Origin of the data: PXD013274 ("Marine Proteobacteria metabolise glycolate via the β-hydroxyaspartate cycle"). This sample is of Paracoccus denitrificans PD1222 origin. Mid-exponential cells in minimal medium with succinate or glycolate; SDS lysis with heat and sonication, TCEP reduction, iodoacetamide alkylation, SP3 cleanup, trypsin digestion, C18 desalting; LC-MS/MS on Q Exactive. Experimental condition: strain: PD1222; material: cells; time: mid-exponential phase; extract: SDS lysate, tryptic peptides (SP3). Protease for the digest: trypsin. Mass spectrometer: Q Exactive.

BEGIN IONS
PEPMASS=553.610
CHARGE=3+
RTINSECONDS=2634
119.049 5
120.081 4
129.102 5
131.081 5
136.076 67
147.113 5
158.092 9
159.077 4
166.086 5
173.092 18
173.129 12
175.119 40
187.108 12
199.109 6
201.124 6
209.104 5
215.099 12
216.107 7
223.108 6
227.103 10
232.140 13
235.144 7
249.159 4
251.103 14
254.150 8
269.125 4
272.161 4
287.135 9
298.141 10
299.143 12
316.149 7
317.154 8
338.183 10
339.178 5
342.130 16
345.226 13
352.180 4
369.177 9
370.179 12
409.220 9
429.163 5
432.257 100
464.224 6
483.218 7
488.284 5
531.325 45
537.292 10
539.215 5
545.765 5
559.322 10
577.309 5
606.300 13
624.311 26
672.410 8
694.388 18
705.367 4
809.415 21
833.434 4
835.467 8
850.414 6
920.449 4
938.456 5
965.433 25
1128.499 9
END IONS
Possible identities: {"VTHAQSPEDYVSLGR": 0.99}
Mods: none
Share of listed intensity explained: 68%
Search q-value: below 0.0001
Protein's organism: Paracoccus denitrificans
Precursor neutral mass: 1657.808 Da
Order taken from the database: V1-T2, Q5-S6
Assignments: imm. Y at 136.076, y1-NH3 at 158.092, a2 at 173.129, y1 at 175.119, internal-VS at 187.108, internal-PE-CO at 199.109, b2 at 201.124, internal-HA at 209.104, internal-PE at 227.103, y2 at 232.140, internal-AQS-H2O at 269.125, internal-AQS at 287.135, b3 at 338.183, internal-PED at 342.130, y3 at 345.226, b7-H2O²⁺ at 352.180, b4 at 409.220, internal-SPED at 429.163, y4 at 432.257, b9²⁺ at 483.218, y5 at 531.325, b6-H2O at 606.300, b6 at 624.311, y6 at 694.388, y7 at 809.415, b8 at 850.414, y8-H2O at 920.449, y8 at 938.456, b9 at 965.433, b10 at 1128.499